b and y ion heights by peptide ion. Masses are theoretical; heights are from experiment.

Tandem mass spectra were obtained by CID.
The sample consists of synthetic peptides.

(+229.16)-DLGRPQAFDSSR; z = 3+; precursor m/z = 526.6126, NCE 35
175.119: 6 <y1>,
336.206: 15 <b4^2>,
345.197: 16 <b1>,
349.183: 54 <y3>,
448.761: 3 <b6^2>,
454.217: 9 <y8^2>,
458.281: 4 <b2>,
464.210: 5 <y4>,
484.280: 3 <b7^2>,
515.303: 10 <b3>,
532.268: 3 <y9^2>,
557.814: 4 <b8^2>,
560.778: 3 <y10^2>,
611.278: 10 <y5>,
615.327: 100 <b9^2>,
617.320: 24 <y11^2>,
658.843: 10 <b10^2>,
671.404: 3 <b4>,
682.315: 9 <y6>,
702.359: 25 <b11^2>,
810.374: 1 <y7>,
907.427: 13 <y8>

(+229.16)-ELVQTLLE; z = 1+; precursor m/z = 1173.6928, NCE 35
359.213: 7 <b1>,
472.297: 18 <b2>,
571.365: 29 <b3>,
699.424: 38 <b4>,
800.472: 49 <b5>,
913.556: 89 <b6>,
1026.640: 100 <b7>

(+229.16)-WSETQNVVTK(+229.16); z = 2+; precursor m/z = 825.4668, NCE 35
376.276: 54 <y1>,
416.250: 51 <b1>,
459.285: 4 <y6^2>,
477.323: 97 <y2>,
503.282: 24 <b2>,
576.392: 100 <y3>,
632.324: 79 <b3>,
675.460: 33 <y4>,
733.372: 32 <b4>,
789.503: 51 <y5>,
861.430: 38 <b5>,
917.562: 29 <y6>,
975.473: 61 <b6>,
1018.609: 85 <y7>,
1074.542: 93 <b7>,
1147.652: 29 <y8>,
1173.610: 83 <b8>,
1234.684: 99 <y9>,
1274.658: 36 <b9>

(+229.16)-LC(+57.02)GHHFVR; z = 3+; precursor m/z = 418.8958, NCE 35
175.119: 23 <y1>,
274.187: 12 <y2>,
279.661: 100 <y4^2>,
343.254: 3 <b1>,
348.190: 5 <y5^2>,
349.186: 26 <b4^2>,
376.701: 2 <y6^2>,
421.256: 4 <y3>,
456.716: 5 <y7^2>,
491.250: 12 <b6^2>,
503.285: 6 <b2>,
540.784: 10 <b7^2>,
558.315: 56 <y4>,
560.306: 24 <b3>,
697.365: 49 <b4>

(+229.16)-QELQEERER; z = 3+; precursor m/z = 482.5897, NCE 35
175.119: 31 <y1>,
230.635: 46 <y3^2>,
295.156: 100 <y4^2>,
304.162: 15 <y2>,
358.229: 26 <b1>,
359.678: 10 <y5^2>,
423.707: 6 <y6^2>,
460.263: 14 <y3>,
487.271: 41 <b2>,
544.770: 6 <y8^2>,
571.804: 40 <b7^2>,
589.305: 6 <y4>,
600.355: 36 <b3>,
636.325: 56 <b8^2>,
718.348: 6 <y5>,
728.414: 10 <b4>,
857.457: 40 <b5>,
986.499: 8 <b6>

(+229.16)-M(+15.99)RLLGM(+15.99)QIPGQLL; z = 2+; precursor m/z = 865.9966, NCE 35
527.319: 100 <y5>,
602.841: 12 <b8^2>,
679.878: 12 <b10^2>,
743.907: 62 <b11^2>,
759.475: 12 <b4>,
768.461: 88 <y7>,
800.449: 88 <b12^2>,
1204.674: 100 <b8>

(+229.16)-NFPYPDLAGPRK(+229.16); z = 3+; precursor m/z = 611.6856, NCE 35
343.729: 1 <y4^2>,
344.213: 6 <b1>,
376.276: 3 <y1>,
379.248: 1 <y5^2>,
435.790: 100 <y6^2>,
491.282: 10 <b2>,
493.303: 2 <y7^2>,
541.830: 3 <y8^2>,
629.430: 2 <y3>,
671.888: 14 <y10^2>,
729.391: 2 <b11^2>,
745.422: 11 <y11^2>,
751.398: 5 <b4>,
963.477: 23 <b6>

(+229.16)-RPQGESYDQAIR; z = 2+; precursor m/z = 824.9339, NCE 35
359.240: 2 <y3>,
386.271: 15 <b1>,
487.299: 78 <y4>,
581.788: 25 <b8^2>,
583.775: 1 <y10^2>,
602.326: 2 <y5>,
611.383: 2 <b3>,
632.302: 3 <y11^2>,
645.817: 18 <b9^2>,
668.404: 3 <b4>,
681.336: 14 <b10^2>,
737.878: 10 <b11^2>,
765.389: 2 <y6>,
797.447: 13 <b5>,
852.421: 16 <y7>,
884.479: 1 <b6>,
981.464: 1 <y8>,
1038.485: 4 <y9>,
1047.542: 2 <b7>,
1162.569: 100 <b8>,
1263.596: 48 <y11>,
1290.628: 2 <b9>,
1361.665: 4 <b10>,
1474.749: 13 <b11>

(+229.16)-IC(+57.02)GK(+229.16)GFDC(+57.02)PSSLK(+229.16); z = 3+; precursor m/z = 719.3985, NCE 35
343.254: 2 <b1>,
376.276: 5 <y1>,
459.286: 2 <b4^2>,
487.797: 1 <b5^2>,
489.360: 3 <y2>,
503.285: 1 <b2>,
561.331: 3 <b6^2>,
576.392: 3 <y3>,
618.844: 100 <b7^2>,
620.316: 6 <y9^2>,
663.424: 3 <y4>,
698.859: 12 <b8^2>,
760.477: 10 <y5>,
790.902: 2 <b10^2>,
827.455: 3 <y11^2>,
834.418: 2 <b11^2>,
890.960: 3 <b12^2>,
907.471: 6 <y12^2>,
920.507: 30 <y6>,
1035.534: 2 <y7>,
1236.681: 2 <b7>

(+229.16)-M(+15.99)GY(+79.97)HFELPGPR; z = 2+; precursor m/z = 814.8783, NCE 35
272.172: 4 <y2>,
329.193: 7 <y3>,
377.206: 11 <b1>,
408.224: 3 <y7^2>,
426.246: 78 <y4>,
434.227: 1 <b2>,
476.754: 2 <y8^2>,
539.330: 100 <y5>,
545.717: 2 <b6^2>,
598.268: 1 <y9^2>,
602.259: 4 <b7^2>,
626.779: 2 <y10^2>,
650.785: 3 <b8^2>,
668.373: 14 <y6>,
677.257: 6 <b3>,
679.296: 3 <b9^2>,
727.823: 2 <b10^2>,
952.500: 7 <y8>,
961.384: 8 <b5>,
1090.427: 52 <b6>,
1195.530: 3 <y9>,
1203.511: 44 <b7>,
1252.551: 18 <y10>,
1300.563: 4 <b8>,
1357.585: 4 <b9>,
1454.638: 6 <b10>

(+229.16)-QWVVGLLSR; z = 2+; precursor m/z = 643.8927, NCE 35
262.151: 4 <y2>,
322.708: 3 <y6^2>,
358.229: 82 <b1>,
375.235: 6 <y3>,
488.319: 6 <y4>,
544.308: 68 <b2>,
545.341: 48 <y5>,
742.445: 43 <b4>,
743.477: 60 <y7>,
799.466: 30 <b5>,
912.550: 48 <b6>,
929.557: 100 <y8>,
1025.635: 31 <b7>,
1112.667: 23 <b8>

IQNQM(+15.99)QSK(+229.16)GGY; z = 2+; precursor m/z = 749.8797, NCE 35
242.150: 8 <b2>,
356.193: 6 <b3>,
484.251: 10 <b4>,
508.258: 5 <y7^2>,
572.287: 10 <y8^2>,
602.321: 25 <b8^2>,
629.308: 100 <y9^2>,
630.832: 27 <b9^2>,
631.287: 24 <b5>,
653.382: 25 <y4>,
659.343: 46 <b10^2>,
693.338: 16 <y10^2>,
740.414: 63 <y5>,
759.345: 3 <b6>,
846.377: 3 <b7>,
868.473: 29 <y6>,
1015.508: 32 <y7>,
1143.567: 11 <y8>,
1257.609: 24 <y9>,
1260.657: 2 <b9>